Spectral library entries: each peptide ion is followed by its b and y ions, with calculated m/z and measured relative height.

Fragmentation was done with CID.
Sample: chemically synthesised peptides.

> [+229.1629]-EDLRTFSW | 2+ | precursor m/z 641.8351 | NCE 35
474.240 ; intensité 999 b2+
809.430 ; intensité 779 y6+
540.245 ; intensité 120 y4+
359.213 ; intensité 70 b1+
292.129 ; intensité 50 y2+
372.216 ; intensité 50 b4++
496.274 ; intensité 50 b6++
924.457 ; intensité 40 y7+
422.740 ; intensité 30 b5++
587.324 ; intensité 30 b3+
405.219 ; intensité 20 y6++
205.097 ; intensité 10 y1+
696.346 ; intensité 10 y5+
743.425 ; intensité 10 b4+

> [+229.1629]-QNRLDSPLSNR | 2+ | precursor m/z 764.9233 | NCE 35
673.363 ; intensité 999 y6+
856.484 ; intensité 969 b5+
586.331 ; intensité 80 y5+
1354.728 ; intensité 70 b10+
677.867 ; intensité 40 b10++
741.457 ; intensité 40 b4+
376.194 ; intensité 30 y3+
628.373 ; intensité 30 b3+
901.474 ; intensité 30 y8+
943.516 ; intensité 30 b6+
358.229 ; intensité 20 b1+
428.746 ; intensité 20 b5++
489.278 ; intensité 20 y4+
577.330 ; intensité 20 b8++
1153.653 ; intensité 20 b8+
472.272 ; intensité 10 b2+
620.846 ; intensité 10 b9++
788.390 ; intensité 10 y7+

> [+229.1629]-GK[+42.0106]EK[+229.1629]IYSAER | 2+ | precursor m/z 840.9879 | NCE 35
753.932 ; intensité 999 b9++
1506.857 ; intensité 599 b9+
1095.636 ; intensité 380 y7+
586.340 ; intensité 340 b3+
653.892 ; intensité 260 b7++
610.376 ; intensité 240 b6++
689.411 ; intensité 240 b8++
943.598 ; intensité 230 b4+
1056.682 ; intensité 230 b5+
625.294 ; intensité 200 y5+
548.322 ; intensité 180 y7++
738.378 ; intensité 170 y6+
457.297 ; intensité 160 b2+
1219.745 ; intensité 150 b6+
697.896 ; intensité 130 y9++
462.231 ; intensité 120 y4+
528.845 ; intensité 110 b5++
1224.679 ; intensité 100 y8+
1306.777 ; intensité 90 b7+
1377.814 ; intensité 80 b8+
304.162 ; intensité 50 y2+
1394.784 ; intensité 50 y9+
375.199 ; intensité 40 y3+
287.192 ; intensité 30 b1+
313.151 ; intensité 10 y5++

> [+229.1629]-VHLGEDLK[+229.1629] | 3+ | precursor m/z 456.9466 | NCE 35
440.740 ; intensité 999 b6++
376.276 ; intensité 769 y1+
466.298 ; intensité 519 b2+
383.226 ; intensité 400 b5++
489.360 ; intensité 400 y2+
604.387 ; intensité 380 y3+
497.282 ; intensité 260 b7++
318.705 ; intensité 240 b4++
790.451 ; intensité 170 y5+
733.429 ; intensité 100 y4+
290.194 ; intensité 90 b3++
329.239 ; intensité 80 b1+
579.382 ; intensité 70 b3+
636.403 ; intensité 50 b4+
233.652 ; intensité 40 b2++
245.184 ; intensité 20 y2++
395.729 ; intensité 20 y5++
880.473 ; intensité 20 b6+
367.218 ; intensité 10 y4++
452.271 ; intensité 10 y6++
765.446 ; intensité 10 b5+

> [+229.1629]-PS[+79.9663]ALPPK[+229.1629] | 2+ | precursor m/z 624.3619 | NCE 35
570.381 ; intensité 999 y3+
678.343 ; intensité 669 b4+
376.276 ; intensité 290 y1+
754.502 ; intensité 200 y5+
683.465 ; intensité 180 y4+
565.258 ; intensité 100 b3+
473.328 ; intensité 90 y2+
494.221 ; intensité 70 b2+
377.755 ; intensité 50 y5++
775.395 ; intensité 20 b5+
872.448 ; intensité 20 b6+
921.501 ; intensité 20 y6+

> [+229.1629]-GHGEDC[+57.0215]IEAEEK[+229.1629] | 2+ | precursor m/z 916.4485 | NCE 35
725.342 ; intensité 999 b5+
1107.555 ; intensité 839 y7+
705.398 ; intensité 470 y4+
1127.499 ; intensité 400 b8+
505.318 ; intensité 310 y2+
1327.579 ; intensité 280 b10+
1408.646 ; intensité 260 y10+
1456.621 ; intensité 250 b11+
834.441 ; intensité 240 y5+
376.276 ; intensité 230 y1+
1222.582 ; intensité 220 y8+
610.315 ; intensité 200 b4+
773.356 ; intensité 190 y11++
634.361 ; intensité 150 y3+
998.456 ; intensité 150 b7+
424.251 ; intensité 130 b2+
1198.536 ; intensité 110 b9+
885.372 ; intensité 100 b6+
947.525 ; intensité 100 y6+
481.272 ; intensité 80 b3+
1545.705 ; intensité 80 y11+
1351.625 ; intensité 70 y9+
287.192 ; intensité 30 b1+
611.795 ; intensité 30 y8++
704.827 ; intensité 30 y10++
599.772 ; intensité 20 b9++

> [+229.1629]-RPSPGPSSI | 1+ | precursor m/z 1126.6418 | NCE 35
557.293 ; intensité 999 y6+
741.378 ; intensité 470 y8+
386.271 ; intensité 360 b1+
995.547 ; intensité 350 b8+
908.515 ; intensité 200 b7+
724.430 ; intensité 190 b5+
403.219 ; intensité 90 y4+
667.409 ; intensité 90 b4+
570.356 ; intensité 70 b3+
644.325 ; intensité 60 y7+
460.240 ; intensité 30 y5+
483.324 ; intensité 20 b2+
821.483 ; intensité 20 b6+

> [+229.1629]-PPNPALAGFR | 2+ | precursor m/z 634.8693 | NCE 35
942.516 ; intensité 999 y9+
538.319 ; intensité 579 b3+
731.420 ; intensité 460 y7+
819.493 ; intensité 450 b6+
706.409 ; intensité 430 b5+
890.530 ; intensité 400 b7+
1094.620 ; intensité 300 b9+
947.551 ; intensité 280 b8+
450.246 ; intensité 100 y4+
845.463 ; intensité 90 y8+
563.330 ; intensité 70 y5+
379.209 ; intensité 60 y3+
327.223 ; intensité 40 b1+
322.187 ; intensité 20 y2+
282.169 ; intensité 10 y5++
471.761 ; intensité 10 y9++

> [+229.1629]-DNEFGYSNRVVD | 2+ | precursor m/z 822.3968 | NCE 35
706.344 ; intensité 999 b10++
656.810 ; intensité 989 b9++
588.283 ; intensité 360 b3+
792.373 ; intensité 320 b5+
345.197 ; intensité 270 b1+
735.351 ; intensité 260 b4+
955.436 ; intensité 180 b6+
909.442 ; intensité 130 y8+
1056.511 ; intensité 130 y9+
459.240 ; intensité 110 b2+
689.358 ; intensité 110 y6+
1299.596 ; intensité 100 y11+
1042.468 ; intensité 60 b7+
488.283 ; intensité 40 y4+
602.326 ; intensité 40 y5+
852.421 ; intensité 40 y7+
1156.511 ; intensité 40 b8+
1185.553 ; intensité 40 y10+
593.280 ; intensité 30 y10++
528.759 ; intensité 20 y9++
455.225 ; intensité 10 y8++
650.302 ; intensité 10 y11++

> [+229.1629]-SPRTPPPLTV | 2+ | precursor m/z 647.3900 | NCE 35
538.327 ; intensité 999 b8++
588.851 ; intensité 809 b9++
623.376 ; intensité 779 y6+
481.785 ; intensité 649 b7++
977.578 ; intensité 470 y9+
433.258 ; intensité 410 b6++
1075.646 ; intensité 340 b8+
526.324 ; intensité 300 y5+
317.202 ; intensité 290 b1+
671.404 ; intensité 230 b4+
570.356 ; intensité 200 b3+
219.134 ; intensité 100 y2+
724.424 ; intensité 90 y7+
429.271 ; intensité 50 y4+
384.732 ; intensité 20 b5++
489.293 ; intensité 20 y9++
768.457 ; intensité 20 b5+
865.509 ; intensité 20 b6+
1176.694 ; intensité 20 b9+
880.525 ; intensité 10 y8+